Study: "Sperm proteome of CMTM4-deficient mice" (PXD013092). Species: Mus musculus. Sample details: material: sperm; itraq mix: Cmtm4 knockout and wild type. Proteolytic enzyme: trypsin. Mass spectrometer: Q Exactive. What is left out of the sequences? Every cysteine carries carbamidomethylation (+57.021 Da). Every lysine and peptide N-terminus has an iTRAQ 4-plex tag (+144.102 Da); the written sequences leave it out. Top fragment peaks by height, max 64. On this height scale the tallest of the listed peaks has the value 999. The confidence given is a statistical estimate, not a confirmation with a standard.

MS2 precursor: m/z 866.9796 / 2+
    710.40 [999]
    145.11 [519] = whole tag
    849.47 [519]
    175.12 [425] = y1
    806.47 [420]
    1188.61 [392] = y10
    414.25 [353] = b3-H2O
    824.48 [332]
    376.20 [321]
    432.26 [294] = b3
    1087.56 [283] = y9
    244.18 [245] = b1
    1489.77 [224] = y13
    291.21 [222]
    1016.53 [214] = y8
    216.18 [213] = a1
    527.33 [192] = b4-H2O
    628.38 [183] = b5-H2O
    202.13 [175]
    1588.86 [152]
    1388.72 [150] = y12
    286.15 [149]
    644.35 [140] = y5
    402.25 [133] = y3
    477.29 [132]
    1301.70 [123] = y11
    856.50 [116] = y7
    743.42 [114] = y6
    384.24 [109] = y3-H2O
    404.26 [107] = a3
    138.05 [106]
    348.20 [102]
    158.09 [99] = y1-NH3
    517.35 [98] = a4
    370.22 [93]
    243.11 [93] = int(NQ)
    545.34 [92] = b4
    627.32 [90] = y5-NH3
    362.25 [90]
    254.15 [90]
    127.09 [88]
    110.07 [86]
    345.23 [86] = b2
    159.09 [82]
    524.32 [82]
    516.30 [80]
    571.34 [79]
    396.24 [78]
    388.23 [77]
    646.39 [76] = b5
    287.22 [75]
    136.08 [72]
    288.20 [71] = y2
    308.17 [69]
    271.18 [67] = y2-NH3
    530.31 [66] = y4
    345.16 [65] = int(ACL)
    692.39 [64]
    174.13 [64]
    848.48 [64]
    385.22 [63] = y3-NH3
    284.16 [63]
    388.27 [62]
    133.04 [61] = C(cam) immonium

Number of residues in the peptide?
14 residues.

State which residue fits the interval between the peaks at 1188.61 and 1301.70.
It works out to 113.09, which fits leucine or isoleucine (L/I) (residue mass 113.08).

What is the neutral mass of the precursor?
Neutral mass = 2 × (m/z − 1.00728) = 1731.945 Da.

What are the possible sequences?
1. VTSLTACLVNQNLR | very strong, 99%

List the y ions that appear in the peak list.
y1, y2, y3, y4, y5, y6, y7, y8, y9, y10, y11, y12 and y13.

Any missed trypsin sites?
No missed sites.

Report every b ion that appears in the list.
b1, b2, b3, b4 and b5.

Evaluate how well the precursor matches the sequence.
Computed m/z 866.9784, giving +1.3 ppm error.